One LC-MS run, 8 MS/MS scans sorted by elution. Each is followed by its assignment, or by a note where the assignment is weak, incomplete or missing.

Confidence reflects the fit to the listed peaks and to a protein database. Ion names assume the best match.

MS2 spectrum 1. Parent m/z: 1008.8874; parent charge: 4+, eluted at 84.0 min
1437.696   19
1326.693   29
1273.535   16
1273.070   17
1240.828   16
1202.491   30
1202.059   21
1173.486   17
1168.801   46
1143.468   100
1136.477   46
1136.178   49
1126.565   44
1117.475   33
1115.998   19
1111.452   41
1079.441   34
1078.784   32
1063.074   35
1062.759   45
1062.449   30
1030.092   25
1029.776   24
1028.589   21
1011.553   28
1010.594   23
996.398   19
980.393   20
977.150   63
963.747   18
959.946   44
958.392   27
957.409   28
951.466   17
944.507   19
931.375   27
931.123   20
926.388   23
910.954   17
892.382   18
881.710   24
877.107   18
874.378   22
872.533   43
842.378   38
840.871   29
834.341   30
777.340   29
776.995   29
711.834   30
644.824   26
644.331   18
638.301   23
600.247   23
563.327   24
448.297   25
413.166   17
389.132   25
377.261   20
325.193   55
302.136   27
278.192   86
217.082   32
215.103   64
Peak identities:
| m/z | ion |
|---|---|
| 1143.468 | y(10) |
| 215.103 | b(2) |
| 325.193 | y(3) |
| 842.378 | y(7) |
| 711.834 | y(12)++ |
| 834.341 | y(21)+++ |
| 840.871 | y(14)++ |
| 776.995 | y(19)+++ |
| 957.409 | y(8) |
| 958.392 | y(25)+++ |
| 302.136 | b(3) |
| 389.132 | int DSEG |
| 881.710 | y(23)+++ |
| 600.247 | y(5) |
| 638.301 | y(11)++ |
| 996.398 | y(26)+++ |
| 1115.998 | y(19)-H3PO4++ |
| 413.166 | b(4)-H2O |
| 1273.070 | y(23)-H3PO4++ |
Suggested sequence: VDSEGDFS[Phospho]ENDDAAGDFR[Label:13C(6)]S[Phospho]GDEEFK[Label:2H(4)]GEDELC[Carbamidomethyl]DSGR[Label:13C(6)]
Probability: 80%
Next best: VDS[Phospho]EGDFSENDDAAGDFR[Label:13C(6)]S[Phospho]GDEEFK[Label:2H(4)]GEDELC[Carbamidomethyl]DSGR[Label:13C(6)] - 5%
The peaks do not settle the modification site.
Source protein: A-kinase anchor protein 8 (AKAP8, O43823); Neutral mass: 4031.520 Da

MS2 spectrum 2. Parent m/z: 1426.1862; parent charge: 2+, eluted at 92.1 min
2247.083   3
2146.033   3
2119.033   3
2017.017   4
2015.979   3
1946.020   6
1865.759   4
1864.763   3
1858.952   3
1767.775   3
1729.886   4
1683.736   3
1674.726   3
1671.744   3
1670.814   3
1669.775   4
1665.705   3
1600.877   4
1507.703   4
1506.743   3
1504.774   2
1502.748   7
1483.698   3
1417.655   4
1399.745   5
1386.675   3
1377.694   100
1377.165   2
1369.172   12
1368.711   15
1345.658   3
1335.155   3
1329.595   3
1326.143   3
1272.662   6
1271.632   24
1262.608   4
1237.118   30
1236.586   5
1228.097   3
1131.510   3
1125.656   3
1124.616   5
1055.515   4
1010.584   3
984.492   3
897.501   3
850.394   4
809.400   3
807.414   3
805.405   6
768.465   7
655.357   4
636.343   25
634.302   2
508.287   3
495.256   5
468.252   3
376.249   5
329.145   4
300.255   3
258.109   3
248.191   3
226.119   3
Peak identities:
| m/z | ion |
|---|---|
| 636.343 | y(6) |
| 768.465 | y(7) |
| 1399.745 | y(12) |
| 1124.616 | y(10) |
| 1236.586 | y(22)++ |
| 1417.655 | precursor-NH3++ |
| 1262.608 | b(23)-H2O++ |
| 468.252 | y(4) |
| 809.400 | b(8)-H3PO4 |
| 1010.584 | y(9) |
| 897.501 | y(8) |
| 1228.097 | y(22)-NH3++ |
Suggested sequence: LVS[Phospho]PETEASEESLQFNLEK[Label:2H(4)]PATGER[Label:13C(6)]
Probability: 60%
Next best: LVSPETEASEES[Phospho]LQFNLEK[Label:2H(4)]PATGER[Label:13C(6)] - 15%; LVSPET[Phospho]EASEESLQFNLEK[Label:2H(4)]PATGER[Label:13C(6)] - 10%; LVSPETEAS[Phospho]EESLQFNLEK[Label:2H(4)]PATGER[Label:13C(6)] - 5%
The peaks do not settle the modification site.
Source protein: TP53-binding protein 1 (TP53BP1, Q12888); Neutral mass: 2850.358 Da

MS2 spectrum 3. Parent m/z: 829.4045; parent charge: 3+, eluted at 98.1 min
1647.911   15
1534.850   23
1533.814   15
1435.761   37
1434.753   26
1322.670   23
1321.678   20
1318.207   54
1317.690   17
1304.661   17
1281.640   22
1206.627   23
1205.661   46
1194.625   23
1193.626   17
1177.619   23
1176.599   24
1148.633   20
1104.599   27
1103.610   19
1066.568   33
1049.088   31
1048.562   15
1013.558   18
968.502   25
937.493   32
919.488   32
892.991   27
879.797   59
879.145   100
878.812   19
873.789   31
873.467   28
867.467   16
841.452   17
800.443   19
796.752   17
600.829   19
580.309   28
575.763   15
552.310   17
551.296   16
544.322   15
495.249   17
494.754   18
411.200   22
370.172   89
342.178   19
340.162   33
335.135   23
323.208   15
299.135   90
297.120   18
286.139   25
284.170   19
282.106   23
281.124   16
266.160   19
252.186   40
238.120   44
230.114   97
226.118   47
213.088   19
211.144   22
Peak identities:
| m/z | ion |
|---|---|
| 252.186 | y(2) |
| 1066.568 | y(9) |
| 919.488 | y(8) |
| 286.139 | b(3) |
| 1176.599 | y(10)-H2O |
| 1322.670 | b(13)-H3PO4 |
| 1194.625 | y(10) |
| 1281.640 | y(11) |
| 796.752 | precursor-H3PO4+++ |
| 1048.562 | y(9)-H2O |
Suggested sequence: LGDVS[Phospho]PTQIDVSQFGSFK[Label:2H(4)]EDTK[Label:2H(4)]
Probability: 60%
Next best: LGDVSPT[Phospho]QIDVSQFGSFK[Label:2H(4)]EDTK[Label:2H(4)] - 5%; LGDVSPTQIDVS[Phospho]QFGSFK[Label:2H(4)]EDTK[Label:2H(4)] - 5%
The peaks do not settle the modification site.
Neutral mass: 2485.192 Da

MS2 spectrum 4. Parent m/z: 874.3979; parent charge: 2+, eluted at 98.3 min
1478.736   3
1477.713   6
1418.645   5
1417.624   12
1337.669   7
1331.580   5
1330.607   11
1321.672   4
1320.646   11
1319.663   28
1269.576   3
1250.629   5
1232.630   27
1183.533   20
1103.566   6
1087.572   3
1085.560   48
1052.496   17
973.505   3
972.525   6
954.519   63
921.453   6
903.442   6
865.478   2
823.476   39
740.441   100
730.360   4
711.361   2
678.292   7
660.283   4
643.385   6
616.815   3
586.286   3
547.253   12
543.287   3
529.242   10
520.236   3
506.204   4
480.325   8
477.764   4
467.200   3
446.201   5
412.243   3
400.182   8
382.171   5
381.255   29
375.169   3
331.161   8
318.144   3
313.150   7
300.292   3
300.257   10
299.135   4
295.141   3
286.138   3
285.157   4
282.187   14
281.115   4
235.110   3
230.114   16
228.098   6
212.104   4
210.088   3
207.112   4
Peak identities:
| m/z | ion |
|---|---|
| 740.441 | y(6) |
| 954.519 | y(8)-H3PO4 |
| 1085.560 | y(9)-H3PO4 |
| 823.476 | y(7)-H3PO4 |
| 381.255 | y(3) |
| 1319.663 | y(11)-H3PO4 |
| 1232.630 | y(10)-H3PO4 |
| 1183.533 | y(9) |
| 1052.496 | y(8) |
| 230.114 | b(3) |
| 282.187 | y(2) |
| 547.253 | b(6)-H2O |
| 1417.624 | y(11) |
| 1330.607 | y(10) |
| 400.182 | b(5)-H2O |
| 331.161 | b(4) |
| 480.325 | y(4) |
| 678.292 | b(7)-H2O |
| 313.150 | b(4)-H2O |
| 903.442 | y(7)-H2O |
| 921.453 | y(7) |
| 1477.713 | y(13)-H3PO4 |
| 643.385 | y(5) |
| 477.764 | y(8)-H3PO4++ |
| 212.104 | b(3)-H2O |
| 207.112 | int SF-CO |
| 616.815 | y(10)-H3PO4++ |
| 412.243 | y(7)-H3PO4++ |
| 235.110 | int SF |
| 543.287 | y(9)-H3PO4++ |
| 1269.576 | b(12)-H3PO4 |
Suggested sequence: TAGTSFMMT[Phospho]PYVVTR[Label:13C(6)]
Probability: 99%
Neutral mass: 1746.781 Da

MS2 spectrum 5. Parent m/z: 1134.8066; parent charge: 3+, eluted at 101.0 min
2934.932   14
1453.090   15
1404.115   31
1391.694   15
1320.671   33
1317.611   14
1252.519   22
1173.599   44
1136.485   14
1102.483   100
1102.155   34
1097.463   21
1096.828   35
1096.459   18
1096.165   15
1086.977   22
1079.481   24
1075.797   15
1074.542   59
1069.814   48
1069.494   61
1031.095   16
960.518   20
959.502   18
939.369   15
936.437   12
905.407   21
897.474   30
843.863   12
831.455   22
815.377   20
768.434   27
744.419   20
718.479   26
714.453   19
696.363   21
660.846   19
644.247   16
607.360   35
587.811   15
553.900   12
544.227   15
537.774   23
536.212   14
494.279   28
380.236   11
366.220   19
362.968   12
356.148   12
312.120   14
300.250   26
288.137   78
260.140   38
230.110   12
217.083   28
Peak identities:
| m/z | ion |
|---|---|
| 1102.483 | precursor-H3PO4+++ 13C |
| 288.137 | b(2) |
| 1074.542 | y(9) |
| 1173.599 | y(10) |
| 260.140 | a(2) |
| 607.360 | y(5) |
| 1102.155 | precursor-H3PO4+++ |
| 1320.671 | y(11) |
| 494.279 | y(4) |
| 537.774 | y(9)++ |
| 831.455 | y(7) |
| 905.407 | y(15)++ |
| 696.363 | y(12)++ |
| 744.419 | y(6) |
| 366.220 | y(3) |
| 660.846 | y(11)++ |
| 959.502 | y(8) |
| 1391.694 | y(12) |
Suggested sequence: TWIGDK[Label:2H(4)]S[Phospho]FEYS[Phospho]DC[Carbamidomethyl]EEAFVDQSHLQANR[Label:13C(6)]
Probability: 50%
Next best: TWIGDK[Label:2H(4)]S[Phospho]FEY[Phospho]SDC[Carbamidomethyl]EEAFVDQSHLQANR[Label:13C(6)] - 25%; TWIGDK[Label:2H(4)]SFEY[Phospho]S[Phospho]DC[Carbamidomethyl]EEAFVDQSHLQANR[Label:13C(6)] - 10%
The peaks do not settle the modification site.
Source protein: Zinc finger protein 121 (ZNF121, P58317); Neutral mass: 3401.398 Da

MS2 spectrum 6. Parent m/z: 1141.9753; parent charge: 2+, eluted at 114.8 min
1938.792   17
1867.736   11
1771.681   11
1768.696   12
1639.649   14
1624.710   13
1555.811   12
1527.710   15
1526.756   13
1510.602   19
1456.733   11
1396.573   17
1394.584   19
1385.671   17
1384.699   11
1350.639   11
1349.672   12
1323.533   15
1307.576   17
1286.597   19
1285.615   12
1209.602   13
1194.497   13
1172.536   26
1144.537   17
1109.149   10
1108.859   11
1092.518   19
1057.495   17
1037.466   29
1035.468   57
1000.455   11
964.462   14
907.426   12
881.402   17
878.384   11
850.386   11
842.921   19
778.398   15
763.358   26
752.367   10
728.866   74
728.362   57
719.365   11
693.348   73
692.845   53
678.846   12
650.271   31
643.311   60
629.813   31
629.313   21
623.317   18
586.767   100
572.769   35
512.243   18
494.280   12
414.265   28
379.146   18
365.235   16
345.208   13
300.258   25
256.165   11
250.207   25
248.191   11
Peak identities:
| m/z | ion |
|---|---|
| 572.769 | y(10)++ |
| 414.265 | y(4)-H3PO4 |
| 379.146 | b(3) |
| 512.243 | y(4) |
| 1057.495 | y(9) |
| 1307.576 | y(11) |
| 1144.537 | y(10) |
| 1323.533 | b(11) |
| 1209.602 | y(11)-H3PO4 |
| 1526.756 | y(14)-H3PO4 |
| 1624.710 | y(14) |
| 1771.681 | b(15) |
| 878.384 | b(8)-H3PO4 |
| 248.191 | y(2) |
Suggested sequence: FAC[Carbamidomethyl]LS[Phospho]PGYYSPDYGLPS[Phospho]PK[Label:2H(4)]
Probability: 90%
Source protein: Ankyrin repeat domain-containing protein 11 (ANKRD11, Q6UB99); Neutral mass: 2281.936 Da

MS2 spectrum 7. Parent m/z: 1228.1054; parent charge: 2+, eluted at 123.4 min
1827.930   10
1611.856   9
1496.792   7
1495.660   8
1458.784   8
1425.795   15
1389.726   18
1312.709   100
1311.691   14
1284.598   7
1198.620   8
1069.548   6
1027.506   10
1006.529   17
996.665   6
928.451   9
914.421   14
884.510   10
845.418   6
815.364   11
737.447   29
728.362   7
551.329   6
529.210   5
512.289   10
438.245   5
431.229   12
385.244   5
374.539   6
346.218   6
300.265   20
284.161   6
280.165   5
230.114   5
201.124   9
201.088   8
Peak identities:
| m/z | ion |
|---|---|
| 1312.709 | y(12) |
| 737.447 | y(7) |
| 1425.795 | y(13) |
| 431.229 | b(4)-H3PO4 |
| 1827.930 | y(17) |
| 884.510 | y(8) |
| 201.124 | b(2) |
| 1611.856 | y(15) |
| 1198.620 | y(11)-NH3 |
| 284.161 | b(3)-H3PO4 |
| 529.210 | b(4) |
Suggested sequence: VTT[Phospho]FVSEDALPETTFPALASFK[Label:2H(4)]
Probability: 75%
Next best: VT[Phospho]TFVSEDALPETTFPALASFK[Label:2H(4)] - 15%
The peaks do not settle the modification site.
Source protein: Synergin gamma (SYNRG, Q9UMZ2); Neutral mass: 2454.196 Da

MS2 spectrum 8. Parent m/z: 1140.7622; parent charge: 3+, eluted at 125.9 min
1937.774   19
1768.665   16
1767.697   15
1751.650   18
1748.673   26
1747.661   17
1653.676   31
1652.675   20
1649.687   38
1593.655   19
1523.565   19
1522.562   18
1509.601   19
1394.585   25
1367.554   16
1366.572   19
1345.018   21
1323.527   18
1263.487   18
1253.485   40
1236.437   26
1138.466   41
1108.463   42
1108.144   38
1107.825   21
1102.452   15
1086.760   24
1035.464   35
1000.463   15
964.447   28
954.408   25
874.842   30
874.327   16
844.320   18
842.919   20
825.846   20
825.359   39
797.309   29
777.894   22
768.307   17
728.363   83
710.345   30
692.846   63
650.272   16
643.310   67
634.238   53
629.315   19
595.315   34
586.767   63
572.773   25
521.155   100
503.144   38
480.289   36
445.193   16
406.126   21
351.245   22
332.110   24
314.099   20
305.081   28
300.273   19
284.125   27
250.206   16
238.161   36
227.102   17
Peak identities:
| m/z | ion |
|---|---|
| 1138.466 | y(10)-H3PO4 |
| 1253.485 | y(11)-H3PO4 |
| 825.359 | y(7) |
| 1649.687 | y(15)-H3PO4 |
| 238.161 | y(2) |
| 480.289 | y(4) |
| 595.315 | y(5) |
| 710.345 | y(6) |
| 797.309 | y(13)++ |
| 284.125 | int GPE |
| 1748.673 | y(15) 13C |
| 1236.437 | y(10) |
| 954.408 | y(8) |
| 351.245 | y(3) |
| 1366.572 | y(12)-H3PO4 |
| 1747.661 | y(15) |
| 874.327 | y(15)++ |
Suggested sequence: M[Oxidation]DT[Phospho]DLYDEFGNYIGPELDS[Phospho]DEDDDELGR[Label:13C(6)]
Probability: 85%
Source protein: 116 kDa U5 small nuclear ribonucleoprotein component (EFTUD2, Q15029); Neutral mass: 3419.265 Da

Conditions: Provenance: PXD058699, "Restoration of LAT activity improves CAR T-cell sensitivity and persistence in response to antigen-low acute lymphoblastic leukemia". Source organism: Homo sapiens. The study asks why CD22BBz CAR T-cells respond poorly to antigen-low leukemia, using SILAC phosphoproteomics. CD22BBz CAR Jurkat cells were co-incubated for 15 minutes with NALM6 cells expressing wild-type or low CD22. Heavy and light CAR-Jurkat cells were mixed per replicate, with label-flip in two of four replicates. SDS/TCEP lysis, SP3 digestion with Lys-C/trypsin, TiO2 then Fe-NTA phosphopeptide enrichment, high-pH C18 fractionation into 12 concatenated fractions; SILAC (light/medium/heavy) analysed on Q Exactive HF-X. Recorded for this sample: strain: Jurkat (CD22BBz CAR clone) co-incubated with NALM6; material: cells; time: 15 min co-incubation; extract: phosphopeptides (TiO2 and Fe-NTA enrichment); fraction: high pH fraction 5. Enzyme used for proteolysis: trypsin. Instrument: Q Exactive HF-X, HCD.